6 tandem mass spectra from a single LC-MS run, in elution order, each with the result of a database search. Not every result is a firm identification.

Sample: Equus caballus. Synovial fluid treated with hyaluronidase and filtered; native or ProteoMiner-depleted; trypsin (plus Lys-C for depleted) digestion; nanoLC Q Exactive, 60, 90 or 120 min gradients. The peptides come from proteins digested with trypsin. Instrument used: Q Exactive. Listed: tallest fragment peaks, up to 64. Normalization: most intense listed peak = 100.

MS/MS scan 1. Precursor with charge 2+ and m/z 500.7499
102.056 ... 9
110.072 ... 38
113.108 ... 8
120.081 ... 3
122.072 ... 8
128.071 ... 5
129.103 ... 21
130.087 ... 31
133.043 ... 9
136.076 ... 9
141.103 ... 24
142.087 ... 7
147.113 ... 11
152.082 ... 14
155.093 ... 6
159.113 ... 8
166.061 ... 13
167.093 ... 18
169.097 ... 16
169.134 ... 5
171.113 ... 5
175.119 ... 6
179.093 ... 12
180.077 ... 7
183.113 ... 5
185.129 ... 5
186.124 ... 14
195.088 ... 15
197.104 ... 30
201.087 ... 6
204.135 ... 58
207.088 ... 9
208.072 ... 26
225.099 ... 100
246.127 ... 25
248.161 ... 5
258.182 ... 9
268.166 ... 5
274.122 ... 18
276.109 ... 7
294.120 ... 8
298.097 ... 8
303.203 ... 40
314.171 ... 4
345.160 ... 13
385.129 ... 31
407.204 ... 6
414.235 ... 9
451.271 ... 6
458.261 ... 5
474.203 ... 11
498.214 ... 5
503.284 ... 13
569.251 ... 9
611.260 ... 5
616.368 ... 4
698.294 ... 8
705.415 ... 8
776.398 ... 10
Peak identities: -
First choice: none found

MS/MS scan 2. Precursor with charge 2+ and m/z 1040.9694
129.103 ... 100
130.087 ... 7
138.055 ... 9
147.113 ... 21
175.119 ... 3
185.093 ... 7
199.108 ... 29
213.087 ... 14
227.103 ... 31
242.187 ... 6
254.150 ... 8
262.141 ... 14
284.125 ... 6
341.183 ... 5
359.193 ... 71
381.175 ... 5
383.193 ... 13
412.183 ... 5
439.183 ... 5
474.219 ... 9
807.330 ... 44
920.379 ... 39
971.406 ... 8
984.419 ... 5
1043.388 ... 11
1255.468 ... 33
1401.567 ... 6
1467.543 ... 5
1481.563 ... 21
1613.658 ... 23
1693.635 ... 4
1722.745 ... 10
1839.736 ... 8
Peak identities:
y1 +K	147.113
y2 +D	262.141
y3 +P	359.193
y4 +D	474.219
y8	971.406
y12	1401.567
y14 +PD	1613.658
y14++	807.330
y16 +PE	1839.736
y16++	920.379
y17++ +K	984.419
b2 +LK	242.187
b15	1722.745
y1-H2O	129.103
y1-NH3	130.087
y3-H2O	341.183
int PD-CO	185.093
int PE-CO	199.108
int PD	213.087
int PE	227.103
int PDA	284.125
int PDAQ	412.183
int PEPD	439.183
First choice: LKPEPDAQC[Carbamidomethyl]AAFQEDPDK with a sodium ion in place of a proton (+21.982 Da) (unlocalised) (0.90)

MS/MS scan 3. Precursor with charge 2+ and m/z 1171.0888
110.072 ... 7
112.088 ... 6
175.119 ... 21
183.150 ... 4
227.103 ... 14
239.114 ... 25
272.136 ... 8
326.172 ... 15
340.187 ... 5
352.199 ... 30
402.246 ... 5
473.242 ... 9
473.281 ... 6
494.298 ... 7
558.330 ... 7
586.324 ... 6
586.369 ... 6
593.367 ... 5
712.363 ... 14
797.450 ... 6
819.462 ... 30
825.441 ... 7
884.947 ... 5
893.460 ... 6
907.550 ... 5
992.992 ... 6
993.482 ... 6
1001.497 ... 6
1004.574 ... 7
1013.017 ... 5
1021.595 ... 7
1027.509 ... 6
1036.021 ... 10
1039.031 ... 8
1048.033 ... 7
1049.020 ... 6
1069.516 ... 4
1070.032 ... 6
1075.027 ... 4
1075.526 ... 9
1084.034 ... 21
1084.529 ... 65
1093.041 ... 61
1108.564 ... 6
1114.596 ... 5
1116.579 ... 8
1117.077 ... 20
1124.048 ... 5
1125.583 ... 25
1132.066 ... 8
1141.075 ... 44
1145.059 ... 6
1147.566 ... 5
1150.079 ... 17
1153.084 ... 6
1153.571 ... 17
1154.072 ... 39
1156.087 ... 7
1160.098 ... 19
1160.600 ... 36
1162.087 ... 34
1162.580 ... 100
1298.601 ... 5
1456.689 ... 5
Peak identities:
y1 +R	175.119
y3 +LN	402.246
y4 +A	473.281
y5 +L	586.369
y8 +HLA	907.550
y9 +N	1021.595
y15++	893.460
y17++ +SE	1001.497
b3 +LPE	340.187
b6 +SER	712.363
b7 +L	825.441
b19++	1084.034
y2-NH3	272.136
y9-NH3	1004.574
y15-NH3++	884.947
y17-NH3++	992.992
b19-H2O++	1075.027
b19-NH3++	1075.526
a2	183.150
a7	797.450
p-H2O++	1162.087
p-NH3++	1162.580
imm(H)	110.072
imm(R-NH3)	112.088
First choice: LPESERLPC[Carbamidomethyl]SENHLALALNR + a sodium ion in place of a proton (+21.982 Da) (site open) (0.90)
Protein match: Albumin (ALB, P35747)

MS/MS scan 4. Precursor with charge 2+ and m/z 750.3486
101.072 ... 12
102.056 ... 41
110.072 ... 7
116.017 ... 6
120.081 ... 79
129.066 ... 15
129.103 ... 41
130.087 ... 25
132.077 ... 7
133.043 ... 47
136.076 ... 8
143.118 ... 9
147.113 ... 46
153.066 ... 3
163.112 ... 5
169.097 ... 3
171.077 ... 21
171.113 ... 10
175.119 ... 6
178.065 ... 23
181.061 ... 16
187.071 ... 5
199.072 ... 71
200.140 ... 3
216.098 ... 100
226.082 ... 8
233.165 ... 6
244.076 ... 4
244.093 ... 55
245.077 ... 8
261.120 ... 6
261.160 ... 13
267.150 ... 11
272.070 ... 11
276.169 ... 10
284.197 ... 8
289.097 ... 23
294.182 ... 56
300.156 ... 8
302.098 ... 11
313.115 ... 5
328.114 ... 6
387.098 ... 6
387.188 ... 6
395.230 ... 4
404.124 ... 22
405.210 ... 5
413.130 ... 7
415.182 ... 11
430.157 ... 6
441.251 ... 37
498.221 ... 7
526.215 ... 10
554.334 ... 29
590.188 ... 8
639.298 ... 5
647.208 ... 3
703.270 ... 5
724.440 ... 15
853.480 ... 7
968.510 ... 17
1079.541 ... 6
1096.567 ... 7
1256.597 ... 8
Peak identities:
y1 +K	147.113
y2 +F	294.182
y3 +F	441.251
y4 +L	554.334
y6 +GI	724.440
y7 +E	853.480
y8 +D	968.510
y9 +Q	1096.567
y10 +C[Carbamidomethyl]	1256.597
b2 +[Carbamidomethyl]-GE	244.093
b3 +C[Carbamidomethyl]	404.124
b5 +QD	647.208
y1-H2O	129.103
y1-NH3	130.087
y2-H2O	276.169
y9-NH3	1079.541
b2-H2O	226.082
a2	216.098
int GI-CO	143.118
int GI	171.113
int EG	187.071
int LF-CO	233.165
int DE	245.077
int LF	261.160
int GIL	284.197
int C[Carbamidomethyl]Q	289.097
int EGI	300.156
int DEG	302.098
int DEGI	415.182
int QDEG	430.157
imm(Q)	101.072
imm(E)	102.056
imm(F)	120.081
imm(C(cam))	133.043
First choice: [Carbamidomethyl]-GEC[Carbamidomethyl]QDEGILFFK (0.45); alternatively GE[Carbamidomethyl]C[Carbamidomethyl]QDEGILFFK (0.25)

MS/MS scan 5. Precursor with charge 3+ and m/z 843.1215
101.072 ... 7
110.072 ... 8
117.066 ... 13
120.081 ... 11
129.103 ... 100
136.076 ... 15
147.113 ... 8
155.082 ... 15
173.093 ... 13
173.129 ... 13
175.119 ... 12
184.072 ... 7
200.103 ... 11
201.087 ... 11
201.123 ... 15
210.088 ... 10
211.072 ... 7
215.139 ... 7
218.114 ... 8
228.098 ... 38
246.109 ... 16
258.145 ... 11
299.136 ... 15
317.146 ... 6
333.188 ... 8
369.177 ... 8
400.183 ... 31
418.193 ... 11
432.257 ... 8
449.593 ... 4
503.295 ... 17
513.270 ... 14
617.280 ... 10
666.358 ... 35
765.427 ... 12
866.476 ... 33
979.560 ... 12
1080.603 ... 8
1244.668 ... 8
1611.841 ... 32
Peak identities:
y1 +R	175.119
y3 +TG	333.188
y4 +V	432.257
y5 +A	503.295
y6 +Y	666.358
y7 +V	765.427
y8 +T	866.476
y9 +I	979.560
y10 +T	1080.603
y15	1611.841
b2 +[Carbamidomethyl]-ST	246.109
b3 +A	317.146
b4 +T	418.193
b2-H2O	228.098
b3-H2O	299.136
b4-H2O	400.183
b5-H2O	513.270
a1	117.066
a2	218.114
int PG	155.082
int TA	173.093
int IS-CO	173.129
int IS	201.123
int TI	215.139
int ISG	258.145
int PGVD	369.177
imm(Y)	136.076
First choice: [Carbamidomethyl]-STATISGLKPGVDYTITVYAVTGR (0.75)

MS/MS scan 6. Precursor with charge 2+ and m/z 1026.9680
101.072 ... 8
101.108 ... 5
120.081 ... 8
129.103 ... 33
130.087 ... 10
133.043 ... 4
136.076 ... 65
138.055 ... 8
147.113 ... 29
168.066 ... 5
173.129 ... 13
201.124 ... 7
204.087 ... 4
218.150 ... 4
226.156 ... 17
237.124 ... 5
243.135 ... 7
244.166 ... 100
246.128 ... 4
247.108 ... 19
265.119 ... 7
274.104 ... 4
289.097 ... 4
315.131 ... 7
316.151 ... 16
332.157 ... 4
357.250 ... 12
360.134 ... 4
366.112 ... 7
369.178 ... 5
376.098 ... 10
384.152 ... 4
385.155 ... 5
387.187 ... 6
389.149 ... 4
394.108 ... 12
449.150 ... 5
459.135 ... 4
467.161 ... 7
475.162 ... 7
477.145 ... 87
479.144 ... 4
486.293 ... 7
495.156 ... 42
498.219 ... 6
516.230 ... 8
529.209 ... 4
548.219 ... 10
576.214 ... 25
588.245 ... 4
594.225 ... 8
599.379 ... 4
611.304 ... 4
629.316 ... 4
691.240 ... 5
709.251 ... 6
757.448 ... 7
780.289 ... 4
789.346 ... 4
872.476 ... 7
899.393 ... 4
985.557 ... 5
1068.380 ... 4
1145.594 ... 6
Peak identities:
y1 +K	147.113
y2 +P	244.166
y3 +I	357.250
y4 +E	486.293
y5 +I	599.379
y7 +GT	757.448
y8 +D	872.476
y9 +I	985.557
y10 +C[Carbamidomethyl]	1145.594
b3 +C[Pyro-carbamidomethyl]SY	394.108
b4 +T	495.156
b5 +V	594.225
b6 +D	709.251
b7 +A	780.289
b9 +QC[Carbamidomethyl]	1068.380
y1-H2O	129.103
y1-NH3	130.087
y2-H2O	226.156
b3-H2O	376.098
b4-H2O	477.145
b5-H2O	576.214
b6-H2O	691.240
a3	366.112
a4	467.161
int TV-CO	173.129
int TV	201.124
int YT-CO	237.124
int IE	243.135
int YT-H2O	247.108
int YT	265.119
int DGT	274.104
int QC[Carbamidomethyl]	289.097
int DAQ	315.131
int TVD	316.151
int AQC[Carbamidomethyl]	360.134
int TVDA	387.187
int C[Carbamidomethyl]ID	389.149
int DAQC[Carbamidomethyl]	475.162
imm(Q)	101.072
imm(K)	101.108
imm(C(cam))	133.043
imm(Y)	136.076
First choice: C[Pyro-carbamidomethyl]SYTVDAQC[Carbamidomethyl]IDGTIEIPK (0.70)